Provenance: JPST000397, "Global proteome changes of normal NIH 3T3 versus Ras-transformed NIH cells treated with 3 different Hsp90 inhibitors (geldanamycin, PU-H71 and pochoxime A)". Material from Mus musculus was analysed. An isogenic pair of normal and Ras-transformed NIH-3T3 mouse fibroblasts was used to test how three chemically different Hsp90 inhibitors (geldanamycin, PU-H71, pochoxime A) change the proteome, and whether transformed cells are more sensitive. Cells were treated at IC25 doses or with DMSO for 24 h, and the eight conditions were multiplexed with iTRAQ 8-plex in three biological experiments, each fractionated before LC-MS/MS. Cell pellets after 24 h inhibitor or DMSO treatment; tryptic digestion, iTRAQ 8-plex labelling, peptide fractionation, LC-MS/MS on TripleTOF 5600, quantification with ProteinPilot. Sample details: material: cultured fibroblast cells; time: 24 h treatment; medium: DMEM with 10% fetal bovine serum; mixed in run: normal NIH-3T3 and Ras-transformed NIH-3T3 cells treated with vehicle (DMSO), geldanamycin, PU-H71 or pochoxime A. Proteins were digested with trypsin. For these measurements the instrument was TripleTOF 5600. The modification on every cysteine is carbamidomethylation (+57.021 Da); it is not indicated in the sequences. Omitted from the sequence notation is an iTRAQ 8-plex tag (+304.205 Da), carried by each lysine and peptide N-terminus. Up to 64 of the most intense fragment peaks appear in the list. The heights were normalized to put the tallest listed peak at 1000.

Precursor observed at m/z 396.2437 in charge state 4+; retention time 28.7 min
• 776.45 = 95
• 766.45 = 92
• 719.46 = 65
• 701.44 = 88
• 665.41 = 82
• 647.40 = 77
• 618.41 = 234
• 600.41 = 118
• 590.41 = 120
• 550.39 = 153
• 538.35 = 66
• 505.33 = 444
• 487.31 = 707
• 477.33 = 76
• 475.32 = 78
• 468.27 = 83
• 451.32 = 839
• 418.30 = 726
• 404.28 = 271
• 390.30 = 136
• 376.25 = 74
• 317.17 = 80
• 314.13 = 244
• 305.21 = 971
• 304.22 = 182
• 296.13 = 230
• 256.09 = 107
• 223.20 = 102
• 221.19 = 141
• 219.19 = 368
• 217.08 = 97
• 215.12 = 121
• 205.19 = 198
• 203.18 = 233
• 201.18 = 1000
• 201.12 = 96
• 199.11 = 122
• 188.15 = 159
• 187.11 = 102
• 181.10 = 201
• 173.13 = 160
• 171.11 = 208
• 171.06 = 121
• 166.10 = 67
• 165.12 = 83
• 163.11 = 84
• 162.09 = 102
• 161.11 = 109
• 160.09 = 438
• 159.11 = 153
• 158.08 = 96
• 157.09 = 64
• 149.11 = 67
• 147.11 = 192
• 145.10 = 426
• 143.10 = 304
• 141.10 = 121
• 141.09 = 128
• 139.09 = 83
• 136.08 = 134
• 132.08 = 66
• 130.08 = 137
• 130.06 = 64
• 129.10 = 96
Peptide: LSLTPTDVK (99%)
Modified residues: only the fixed ones
Formula: C57[13C]14H124N16[15N]2O21
Precursor error: -9.0 ppm
Measured neutral mass: 1580.946 Da
Order taken from the database: none
Ions assigned:
ion	m/z
cleaved tag	305.21
int. PTD	314.13
a1	390.30
b1	418.30
y1	451.32
a2	477.33
b2-H2O	487.31
b2	505.33
y2	550.39
a3	590.41
b3-H2O	600.41
b3	618.41
y3-H2O	647.40
y3	665.41
b4-H2O	701.44
b4	719.46
y4	766.45